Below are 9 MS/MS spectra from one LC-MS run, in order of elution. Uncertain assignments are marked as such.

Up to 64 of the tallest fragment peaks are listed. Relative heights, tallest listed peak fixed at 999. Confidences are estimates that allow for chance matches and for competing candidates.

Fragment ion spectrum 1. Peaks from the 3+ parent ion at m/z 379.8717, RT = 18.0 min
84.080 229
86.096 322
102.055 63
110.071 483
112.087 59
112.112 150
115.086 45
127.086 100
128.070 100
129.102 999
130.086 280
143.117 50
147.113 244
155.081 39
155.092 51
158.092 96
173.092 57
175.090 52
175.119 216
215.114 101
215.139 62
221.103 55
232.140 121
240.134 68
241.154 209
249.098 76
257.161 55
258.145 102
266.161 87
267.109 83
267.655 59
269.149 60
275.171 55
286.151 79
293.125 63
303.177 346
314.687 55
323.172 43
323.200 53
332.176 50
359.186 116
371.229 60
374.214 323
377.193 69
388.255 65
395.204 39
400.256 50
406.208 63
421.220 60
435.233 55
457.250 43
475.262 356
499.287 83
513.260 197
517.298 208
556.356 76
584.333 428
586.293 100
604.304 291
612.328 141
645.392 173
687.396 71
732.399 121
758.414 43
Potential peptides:
1) (+26)-LEHKETAAGR (prob. 90%)
Mass error: -0.5 ppm
Bond coverage: 8 of 9
Annotation:
84.080 229 imm(K-NH3)
86.096 322 imm(L/I)
102.055 63 imm(E)
110.071 483 imm(H)
112.087 59 imm(R-NH3)
112.112 150 a1
115.086 45 unknown
127.086 100 unknown
128.070 100 unknown
129.102 999 unknown
130.086 280 unknown
143.117 50 unknown
147.113 244 unknown
155.081 39 internal-TA-H2O
155.092 51 unknown
158.092 96 y1-NH3
173.092 57 internal-TA
175.090 52 unknown
175.119 216 y1
215.114 101 y2-NH3
215.139 62 unknown
221.103 55 unknown
232.140 121 y2
240.134 68 internal-KE-H2O
241.154 209 a2
249.098 76 internal-EH-H2O
257.161 55 unknown
258.145 102 internal-KE
266.161 87 internal-HK
267.109 83 internal-EH
267.655 59 b4++
269.149 60 b2
275.171 55 unknown
286.151 79 y3-NH3
293.125 63 unknown
303.177 346 y3
314.687 55 unknown
323.172 43 b5-H2O++
323.200 53 unknown
332.176 50 b5++
359.186 116 unknown
371.229 60 unknown
374.214 323 y4
377.193 69 internal-EHK-H2O
388.255 65 unknown
395.204 39 internal-EHK
400.256 50 unknown
406.208 63 b3
421.220 60 unknown
435.233 55 y8++
457.250 43 y5-H2O
475.262 356 y5
499.287 83 unknown
513.260 197 unknown
517.298 208 unknown
556.356 76 unknown
584.333 428 unknown
586.293 100 y6-H2O
604.304 291 y6
612.328 141 unknown
645.392 173 unknown
687.396 71 unknown
732.399 121 y7
758.414 43 unknown

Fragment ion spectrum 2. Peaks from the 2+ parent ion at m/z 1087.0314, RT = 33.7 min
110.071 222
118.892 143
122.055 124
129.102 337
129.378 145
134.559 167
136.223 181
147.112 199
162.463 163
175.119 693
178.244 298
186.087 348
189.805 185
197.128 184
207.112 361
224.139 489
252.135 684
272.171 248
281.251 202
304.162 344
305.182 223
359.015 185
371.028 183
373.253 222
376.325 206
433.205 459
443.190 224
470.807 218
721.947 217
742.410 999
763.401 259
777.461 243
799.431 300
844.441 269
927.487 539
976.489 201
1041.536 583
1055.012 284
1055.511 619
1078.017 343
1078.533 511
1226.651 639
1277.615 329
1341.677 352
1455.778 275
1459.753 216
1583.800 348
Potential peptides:
1) NAAGEFELDK(cam)NGQPIVEER (prob. 75%)
Annotation:
110.071 222 unknown
118.892 143 unknown
122.055 124 unknown
129.102 337 unknown
129.378 145 unknown
134.559 167 unknown
136.223 181 unknown
147.112 199 unknown
162.463 163 unknown
175.119 693 y1
178.244 298 unknown
186.087 348 b2
189.805 185 unknown
197.128 184 unknown
207.112 361 unknown
224.139 489 unknown
252.135 684 unknown
272.171 248 unknown
281.251 202 unknown
304.162 344 y2
305.182 223 unknown
359.015 185 unknown
371.028 183 unknown
373.253 222 unknown
376.325 206 unknown
433.205 459 y3
443.190 224 b5
470.807 218 unknown
721.947 217 unknown
742.410 999 y6
763.401 259 unknown
777.461 243 unknown
799.431 300 unknown
844.441 269 unknown
927.487 539 y8
976.489 201 unknown
1041.536 583 y9
1055.012 284 unknown
1055.511 619 unknown
1078.017 343 p-H2O++
1078.533 511 unknown
1226.651 639 y10
1277.615 329 unknown
1341.677 352 y11
1455.778 275 unknown
1459.753 216 unknown
1583.800 348 y13

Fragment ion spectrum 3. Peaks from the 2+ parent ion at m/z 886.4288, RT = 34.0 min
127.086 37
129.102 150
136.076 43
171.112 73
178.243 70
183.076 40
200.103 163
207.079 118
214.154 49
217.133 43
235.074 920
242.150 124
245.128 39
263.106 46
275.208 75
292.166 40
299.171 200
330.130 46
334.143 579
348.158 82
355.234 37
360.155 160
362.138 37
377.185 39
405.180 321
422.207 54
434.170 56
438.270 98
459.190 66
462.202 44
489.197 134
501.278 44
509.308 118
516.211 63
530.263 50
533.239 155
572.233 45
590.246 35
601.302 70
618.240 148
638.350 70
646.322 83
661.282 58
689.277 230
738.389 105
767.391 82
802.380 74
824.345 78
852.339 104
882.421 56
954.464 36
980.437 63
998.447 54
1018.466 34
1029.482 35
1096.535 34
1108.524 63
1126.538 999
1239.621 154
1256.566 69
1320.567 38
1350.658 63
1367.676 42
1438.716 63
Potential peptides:
1) AM(diox)VAQIPFDEEAYKK (prob. 90%)
Mass error: -3.8 ppm
Bond coverage: 12 of 14
Annotation:
127.086 37 unknown
129.102 150 y1-H2O
136.076 43 imm(Y)
171.112 73 internal-VA
178.243 70 unknown
183.076 40 unknown
200.103 163 internal-AQ
207.079 118 a2
214.154 49 internal-QI-CO
217.133 43 internal-PF-CO
235.074 920 b2
242.150 124 internal-QI
245.128 39 internal-PF
263.106 46 internal-M(diox)V
275.208 75 y2
292.166 40 internal-YK
299.171 200 internal-VAQ
330.130 46 internal-EEA
334.143 579 b3
348.158 82 unknown
355.234 37 unknown
360.155 160 internal-PFD
362.138 37 unknown
377.185 39 a4
405.180 321 b4
422.207 54 unknown
434.170 56 unknown
438.270 98 y3
459.190 66 unknown
462.202 44 internal-M(diox)VAQ
489.197 134 internal-PFDE
501.278 44 unknown
509.308 118 y4
516.211 63 b5-NH3
530.263 50 unknown
533.239 155 b5
572.233 45 unknown
590.246 35 unknown
601.302 70 unknown
618.240 148 internal-PFDEE
638.350 70 y5
646.322 83 b6
661.282 58 unknown
689.277 230 internal-PFDEEA
738.389 105 unknown
767.391 82 y6
802.380 74 unknown
824.345 78 unknown
852.339 104 unknown
882.421 56 y7
954.464 36 unknown
980.437 63 unknown
998.447 54 unknown
1018.466 34 unknown
1029.482 35 y8
1096.535 34 unknown
1108.524 63 y9-H2O
1126.538 999 y9
1239.621 154 y10
1256.566 69 unknown
1320.567 38 unknown
1350.658 63 y11-NH3
1367.676 42 y11
1438.716 63 y12

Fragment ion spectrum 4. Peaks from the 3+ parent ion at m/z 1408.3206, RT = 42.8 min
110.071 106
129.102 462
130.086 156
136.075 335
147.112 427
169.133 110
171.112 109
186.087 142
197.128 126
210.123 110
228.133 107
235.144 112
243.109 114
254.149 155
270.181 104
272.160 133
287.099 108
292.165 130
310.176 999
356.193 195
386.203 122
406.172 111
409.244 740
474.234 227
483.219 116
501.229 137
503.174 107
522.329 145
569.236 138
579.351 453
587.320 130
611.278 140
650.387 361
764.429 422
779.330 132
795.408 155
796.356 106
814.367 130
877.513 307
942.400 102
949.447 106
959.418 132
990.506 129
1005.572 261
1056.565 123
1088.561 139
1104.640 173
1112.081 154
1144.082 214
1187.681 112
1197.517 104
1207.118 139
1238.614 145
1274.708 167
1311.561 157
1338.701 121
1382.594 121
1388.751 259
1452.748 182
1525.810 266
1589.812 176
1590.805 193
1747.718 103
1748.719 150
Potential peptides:
1) TK(carb)NDGAGQYGYNAYSNGDQPVYNIHNSM(ox)VQLNAGIVYK (prob. 40%)
Annotation:
110.071 106 imm(H)
129.102 462 y1-H2O
130.086 156 y1-NH3
136.075 335 imm(Y)
147.112 427 y1
169.133 110 internal-PV-CO
171.112 109 internal-GI
186.087 142 internal-GQ
197.128 126 internal-PV
210.123 110 unknown
228.133 107 internal-NI
235.144 112 unknown
243.109 114 internal-NAG
254.149 155 unknown
270.181 104 internal-GIV
272.160 133 unknown
287.099 108 internal-NDG
292.165 130 y2-H2O
310.176 999 y2
356.193 195 internal-QLN
386.203 122 unknown
406.172 111 internal-GQYG
409.244 740 y3
474.234 227 internal-PVYN
483.219 116 unknown
501.229 137 unknown
503.174 107 unknown
522.329 145 y4
569.236 138 unknown
579.351 453 y5
587.320 130 internal-PVYNI
611.278 140 unknown
650.387 361 y6
764.429 422 y7
779.330 132 unknown
795.408 155 y14++
796.356 106 unknown
814.367 130 unknown
877.513 307 y8
942.400 102 unknown
949.447 106 unknown
959.418 132 unknown
990.506 129 y17++
1005.572 261 y9
1056.565 123 y19-CH4SO++
1088.561 139 y19++
1104.640 173 y10
1112.081 154 unknown
1144.082 214 y20-NH3++
1187.681 112 y11-CH4SO
1197.517 104 unknown
1207.118 139 unknown
1238.614 145 y22++
1274.708 167 y12-CH4SO
1311.561 157 unknown
1338.701 121 y12
1382.594 121 unknown
1388.751 259 y13-CH4SO
1452.748 182 y13
1525.810 266 y14-CH4SO
1589.812 176 y14
1590.805 193 y14 iso1
1747.718 103 b16
1748.719 150 b16 iso1

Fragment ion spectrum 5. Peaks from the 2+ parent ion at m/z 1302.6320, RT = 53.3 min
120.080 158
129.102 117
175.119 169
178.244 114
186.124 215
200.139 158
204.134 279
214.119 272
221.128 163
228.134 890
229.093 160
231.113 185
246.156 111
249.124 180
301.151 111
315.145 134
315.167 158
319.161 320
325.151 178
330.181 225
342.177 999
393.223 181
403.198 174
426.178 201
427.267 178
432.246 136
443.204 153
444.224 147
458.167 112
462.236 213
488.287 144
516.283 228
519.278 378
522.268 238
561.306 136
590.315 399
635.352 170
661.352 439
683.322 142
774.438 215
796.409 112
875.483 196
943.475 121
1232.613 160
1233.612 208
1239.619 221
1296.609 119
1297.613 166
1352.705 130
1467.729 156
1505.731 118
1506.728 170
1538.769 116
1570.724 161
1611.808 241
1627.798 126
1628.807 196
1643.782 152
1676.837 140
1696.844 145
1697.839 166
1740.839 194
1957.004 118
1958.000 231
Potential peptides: no reliable match

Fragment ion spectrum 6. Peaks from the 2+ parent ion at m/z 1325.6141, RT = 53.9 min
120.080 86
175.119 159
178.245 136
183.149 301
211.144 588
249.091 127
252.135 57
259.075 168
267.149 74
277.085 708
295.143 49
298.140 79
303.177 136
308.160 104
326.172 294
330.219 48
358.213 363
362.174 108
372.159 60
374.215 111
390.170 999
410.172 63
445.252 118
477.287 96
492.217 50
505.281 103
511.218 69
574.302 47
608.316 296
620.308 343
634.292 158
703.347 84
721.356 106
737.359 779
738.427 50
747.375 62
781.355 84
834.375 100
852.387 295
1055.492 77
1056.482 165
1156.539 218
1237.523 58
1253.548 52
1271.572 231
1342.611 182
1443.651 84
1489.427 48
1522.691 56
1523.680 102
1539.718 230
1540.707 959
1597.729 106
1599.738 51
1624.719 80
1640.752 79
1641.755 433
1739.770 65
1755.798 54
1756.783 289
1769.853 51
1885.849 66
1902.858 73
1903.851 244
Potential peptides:
1) M(ox)EIPLFFDTPTANTGFN(deam)EYAAQR (prob. 55%)
2) M(ox)EIPLFFDTPTAN(deam)TGFNEYAAQR (prob. 40%)
Annotation (best match):
120.080 86 imm(F)
175.119 159 y1
178.245 136 unknown
183.149 301 internal-IP-CO
211.144 588 internal-IP
249.091 127 a2
252.135 57 unknown
259.075 168 b2-H2O
267.149 74 internal-FF-CO
277.085 708 b2
295.143 49 internal-FF
298.140 79 unknown
303.177 136 y2
308.160 104 unknown
326.172 294 b3-CH4SO
330.219 48 unknown
358.213 363 internal-PLF
362.174 108 a3
372.159 60 b3-H2O
374.215 111 y3
390.170 999 b3
410.172 63 internal-FFD
445.252 118 y4
477.287 96 unknown
492.217 50 unknown
505.281 103 internal-PLFF
511.218 69 internal-FFDT
574.302 47 unknown
608.316 296 y5
620.308 343 internal-PLFFD
634.292 158 unknown
703.347 84 unknown
721.356 106 internal-PLFFDT
737.359 779 y6
738.427 50 unknown
747.375 62 b6
781.355 84 unknown
834.375 100 y7-H2O
852.387 295 y7
1055.492 77 unknown
1056.482 165 y9
1156.539 218 unknown
1237.523 58 unknown
1253.548 52 y11-H2O
1271.572 231 y11
1342.611 182 y12
1443.651 84 y13
1489.427 48 unknown
1522.691 56 y14-H2O
1523.680 102 y14-NH3
1539.718 230 unknown
1540.707 959 y14
1597.729 106 unknown
1599.738 51 unknown
1624.719 80 y15-NH3
1640.752 79 unknown
1641.755 433 y15
1739.770 65 unknown
1755.798 54 unknown
1756.783 289 y16
1769.853 51 unknown
1885.849 66 y17-H2O
1902.858 73 unknown
1903.851 244 y17

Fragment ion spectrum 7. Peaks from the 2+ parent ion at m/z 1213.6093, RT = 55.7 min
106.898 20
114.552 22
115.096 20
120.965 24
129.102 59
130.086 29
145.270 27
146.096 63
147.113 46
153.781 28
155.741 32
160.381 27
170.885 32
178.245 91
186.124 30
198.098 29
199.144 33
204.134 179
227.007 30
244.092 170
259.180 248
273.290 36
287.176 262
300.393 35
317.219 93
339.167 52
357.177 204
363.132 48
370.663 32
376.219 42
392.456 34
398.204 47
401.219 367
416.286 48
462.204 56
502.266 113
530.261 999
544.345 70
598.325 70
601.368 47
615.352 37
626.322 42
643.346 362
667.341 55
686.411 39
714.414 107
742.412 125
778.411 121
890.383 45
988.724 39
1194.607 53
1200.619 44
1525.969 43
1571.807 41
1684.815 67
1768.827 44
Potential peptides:
1) (+26)-IFNELVSTNTSSTEVSM(ox)QVIGK (prob. 90%)
Mass error: -0.3 ppm
Bond coverage: 12 of 21
Annotation:
106.898 20 unknown
114.552 22 unknown
115.096 20 unknown
120.965 24 unknown
129.102 59 y1-H2O
130.086 29 y1-NH3
145.270 27 unknown
146.096 63 unknown
147.113 46 y1
153.781 28 unknown
155.741 32 unknown
160.381 27 unknown
170.885 32 unknown
178.245 91 unknown
186.124 30 y2-H2O
198.098 29 unknown
199.144 33 unknown
204.134 179 y2
227.007 30 unknown
244.092 170 internal-NE
259.180 248 a2
273.290 36 unknown
287.176 262 b2
300.393 35 unknown
317.219 93 y3
339.167 52 internal-NEL-H2O
357.177 204 internal-NEL
363.132 48 internal-SM(ox)Q
370.663 32 unknown
376.219 42 unknown
392.456 34 unknown
398.204 47 unknown
401.219 367 b3
416.286 48 y4
462.204 56 internal-VSM(ox)Q
502.266 113 a4
530.261 999 b4
544.345 70 y5
598.325 70 unknown
601.368 47 unknown
615.352 37 a5
626.322 42 b5-NH3
643.346 362 b5
667.341 55 unknown
686.411 39 unknown
714.414 107 a6
742.412 125 b6
778.411 121 y7
890.383 45 unknown
988.724 39 unknown
1194.607 53 y11
1200.619 44 unknown
1525.969 43 unknown
1571.807 41 unknown
1684.815 67 y16
1768.827 44 unknown

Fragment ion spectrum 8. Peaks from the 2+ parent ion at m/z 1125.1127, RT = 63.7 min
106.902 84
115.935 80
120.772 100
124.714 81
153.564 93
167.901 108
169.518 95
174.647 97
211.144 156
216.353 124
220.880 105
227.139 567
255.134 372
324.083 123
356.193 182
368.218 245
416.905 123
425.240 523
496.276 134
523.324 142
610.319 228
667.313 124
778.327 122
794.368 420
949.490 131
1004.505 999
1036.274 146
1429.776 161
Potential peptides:
1) (+26)-DILGANPIAIQIPIGAEENFK (prob. 40%)
Annotation:
106.902 84 unknown
115.935 80 unknown
120.772 100 unknown
124.714 81 unknown
153.564 93 unknown
167.901 108 unknown
169.518 95 unknown
174.647 97 unknown
211.144 156 internal-PI
216.353 124 unknown
220.880 105 unknown
227.139 567 a2
255.134 372 b2
324.083 123 unknown
356.193 182 internal-LGAN
368.218 245 b3
416.905 123 unknown
425.240 523 b4
496.276 134 b5
523.324 142 internal-PIAIQ
610.319 228 b6
667.313 124 unknown
778.327 122 unknown
794.368 420 y7
949.490 131 unknown
1004.505 999 y9
1036.274 146 unknown
1429.776 161 y13

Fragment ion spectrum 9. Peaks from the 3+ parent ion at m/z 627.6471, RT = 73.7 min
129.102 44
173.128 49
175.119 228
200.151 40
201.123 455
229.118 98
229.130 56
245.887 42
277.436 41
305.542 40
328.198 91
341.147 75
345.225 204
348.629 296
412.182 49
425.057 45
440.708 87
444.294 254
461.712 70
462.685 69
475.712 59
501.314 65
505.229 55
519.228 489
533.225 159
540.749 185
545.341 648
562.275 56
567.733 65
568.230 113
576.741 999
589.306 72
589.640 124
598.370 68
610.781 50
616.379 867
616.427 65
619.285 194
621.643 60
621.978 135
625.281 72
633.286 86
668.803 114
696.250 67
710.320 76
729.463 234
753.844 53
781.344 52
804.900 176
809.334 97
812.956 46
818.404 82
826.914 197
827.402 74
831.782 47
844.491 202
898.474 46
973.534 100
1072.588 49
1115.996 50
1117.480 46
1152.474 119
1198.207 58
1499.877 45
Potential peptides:
1) DLSLNDIVEDIATVVAR, carrying a calcium ion in place of two protons (+37.947 Da) at an undetermined site (prob. 90%)
Protein match: Pyrophosphate--fructose 6-phosphate 1-phosphotransferase (pfp, A0A2M8TLD3)
Annotation:
129.102 44 unknown
173.128 49 unknown
175.119 228 y1
200.151 40 unknown
201.123 455 a2
229.118 98 b2
229.130 56 y2-NH3
245.887 42 unknown
277.436 41 unknown
305.542 40 unknown
328.198 91 y3-NH3
341.147 75 unknown
345.225 204 y3
348.629 296 unknown
412.182 49 unknown
425.057 45 unknown
440.708 87 unknown
444.294 254 y4
461.712 70 unknown
462.685 69 unknown
475.712 59 unknown
501.314 65 unknown
505.229 55 unknown
519.228 489 unknown
533.225 159 unknown
540.749 185 unknown
545.341 648 y5
562.275 56 unknown
567.733 65 unknown
568.230 113 unknown
576.741 999 unknown
589.306 72 y16+++
589.640 124 y16+++ iso1
598.370 68 y6-H2O
610.781 50 unknown
616.379 867 y6
616.427 65 unknown
619.285 194 unknown
621.643 60 p-H2O+++
621.978 135 p-NH3+++
625.281 72 unknown
633.286 86 unknown
668.803 114 unknown
696.250 67 b6
710.320 76 unknown
729.463 234 y7
753.844 53 unknown
781.344 52 a7
804.900 176 unknown
809.334 97 b7
812.956 46 unknown
818.404 82 y15-NH3++
826.914 197 y15++
827.402 74 unknown
831.782 47 unknown
844.491 202 y8
898.474 46 unknown
973.534 100 y9
1072.588 49 unknown
1115.996 50 unknown
1117.480 46 unknown
1152.474 119 b10
1198.207 58 unknown
1499.877 45 unknown

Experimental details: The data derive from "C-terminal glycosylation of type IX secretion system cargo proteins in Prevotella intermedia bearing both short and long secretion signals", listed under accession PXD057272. Organism of origin: Prevotella intermedia ATCC 25611 = DSM 20706. The sample: strain: ATCC 25611; medium: brain-heart infusion and tryptic soy broth with hemin, vitamin K and cysteine; time: 24 h growth. enzyme=trypsin. Instrument for these spectra: Orbitrap Fusion Lumos.